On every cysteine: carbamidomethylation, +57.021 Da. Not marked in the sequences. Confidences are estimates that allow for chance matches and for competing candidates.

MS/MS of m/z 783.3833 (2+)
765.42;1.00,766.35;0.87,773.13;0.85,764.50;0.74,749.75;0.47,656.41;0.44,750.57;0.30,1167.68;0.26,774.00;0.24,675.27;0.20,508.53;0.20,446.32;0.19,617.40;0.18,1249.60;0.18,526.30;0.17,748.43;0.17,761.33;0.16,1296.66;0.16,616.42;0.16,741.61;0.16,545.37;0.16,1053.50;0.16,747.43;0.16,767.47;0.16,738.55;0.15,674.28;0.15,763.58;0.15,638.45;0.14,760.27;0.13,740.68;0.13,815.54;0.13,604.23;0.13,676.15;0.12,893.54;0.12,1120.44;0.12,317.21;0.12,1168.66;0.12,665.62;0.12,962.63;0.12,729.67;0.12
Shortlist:
1) [Formyl]-KLENCNYAVELGK 70%
2) [Formyl]-KIENCNYAVELGK 10%
Precursor neutral mass: 1564.752 Da
Ion assignments (top candidate): b5-NH3 at 656.41; y10 at 1167.68; y4 at 446.32; b10 at 1249.60; y11 at 1296.66; y6 at 616.42; y5 at 545.37; y9 at 1053.50; y8 at 893.54; b9 at 1120.44; y3 at 317.21; y10 iso1 at 1168.66

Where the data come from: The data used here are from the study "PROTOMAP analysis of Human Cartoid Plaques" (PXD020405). Derived from Homo sapiens. Sample conditions: material: carotid atherosclerotic plaque tissue; clinical group: carotid atherosclerosis; method: SDS-PAGE in-gel tryptic digest, label-free LC-MS/MS; fraction: gel band 8. The proteins were cleaved with trypsin. The data were collected using CID fragmentation. Fragment masses are of low resolution, good to about 0.5 m/z.